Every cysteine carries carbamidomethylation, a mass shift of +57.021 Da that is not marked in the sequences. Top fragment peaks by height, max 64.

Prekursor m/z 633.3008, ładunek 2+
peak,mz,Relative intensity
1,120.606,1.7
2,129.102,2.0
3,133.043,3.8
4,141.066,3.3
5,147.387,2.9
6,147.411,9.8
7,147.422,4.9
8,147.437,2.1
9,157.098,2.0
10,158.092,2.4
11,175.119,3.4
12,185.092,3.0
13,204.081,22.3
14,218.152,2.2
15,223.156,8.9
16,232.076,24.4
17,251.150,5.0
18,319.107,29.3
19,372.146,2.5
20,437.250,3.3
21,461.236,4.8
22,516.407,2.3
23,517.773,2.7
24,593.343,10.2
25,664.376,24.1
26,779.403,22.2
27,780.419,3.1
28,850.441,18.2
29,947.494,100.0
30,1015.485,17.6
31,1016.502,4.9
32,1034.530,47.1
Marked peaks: y1 +R at 175.119 | y3 +VY at 437.250 | y5 +GV at 593.343 | y6 +A at 664.376 | y7 +D at 779.403 | y8 +A at 850.441 | y9 +P at 947.494 | y10 +S at 1034.530 | y10^2 at 517.773 | b2 +CA at 232.076 | b3 +S at 319.107 | y1-NH3 at 158.092 | y10-H2O at 1016.502 | a1 at 133.043 | a2 at 204.081 | int. GV-CO at 129.102 | int. GV at 157.098 | int. SP at 185.092
Match: CASPADAGVVYR (0.99)
PTMs: only the fixed ones
Elemental formula: C53H84N16O18S
Mass error: +0.0 ppm
Matched intensity: 82%
Bond coverage: 8 of 11
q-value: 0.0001
Source protein: Inner nuclear membrane protein Man1-like (LOC113500863, A0A7E5WA50)

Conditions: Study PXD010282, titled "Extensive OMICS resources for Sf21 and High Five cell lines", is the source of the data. Species listed for the study: Spodoptera frugiperda and Trichoplusia ni. The sample: strain: High Five; material: cells; extract: tryptic peptides, high pH reversed-phase prefractionated; method: MaxQuant Andromeda peak list, HCD FTMS. Proteins were digested with trypsin. Charge deconvolution was applied to those fragments whose charge was readable.